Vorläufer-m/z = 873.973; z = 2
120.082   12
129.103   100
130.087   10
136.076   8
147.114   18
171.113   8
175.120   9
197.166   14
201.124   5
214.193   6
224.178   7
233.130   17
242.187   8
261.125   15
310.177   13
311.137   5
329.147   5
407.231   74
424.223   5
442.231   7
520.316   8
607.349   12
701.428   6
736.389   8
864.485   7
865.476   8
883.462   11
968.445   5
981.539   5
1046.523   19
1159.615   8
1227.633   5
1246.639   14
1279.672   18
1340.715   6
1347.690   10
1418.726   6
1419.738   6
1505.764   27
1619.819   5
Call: KISATSIYFESLPYK
Estimated confidence: near certain, 99%
Formula: C83H127N17O24
Backbone bonds with an ion: 13 of 14
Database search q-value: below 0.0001
Neutral mass: 1745.931 Da
Ions assigned: {"120.082": "F immonium", "129.103": "y1-H2O", "130.087": "y1-NH3", "136.076": "Y immonium", "147.114": "y1", "201.124": "int(IS)", "214.193": "a2", "224.178": "b2-H2O", "233.130": "int(PY-CO)", "242.187": "b2", "261.125": "int(PY)", "310.177": "y2", "407.231": "y3", "424.223": "int(IYF)", "442.231": "y7++", "520.316": "y4", "607.349": "y5", "701.428": "b7", "736.389": "y6", "864.485": "b8", "883.462": "y7", "1046.523": "y8", "1159.615": "y9", "1227.633": "b11", "1246.639": "y10", "1340.715": "b12", "1347.690": "y11", "1418.726": "y12", "1419.738": "y12 isotope", "1505.764": "y13"}

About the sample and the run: The sample was obtained from Arabidopsis thaliana. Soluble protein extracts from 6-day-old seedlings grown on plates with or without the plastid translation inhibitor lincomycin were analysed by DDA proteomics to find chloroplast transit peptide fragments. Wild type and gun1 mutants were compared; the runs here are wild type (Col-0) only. Sample conditions: strain: Col-0; genotype: wild type; material: seedlings (cotyledons); treatment: none (no lincomycin); time: 6 days after sowing; extract: soluble protein fraction. The proteins were cleaved with trypsin. Instrument = Q Exactive.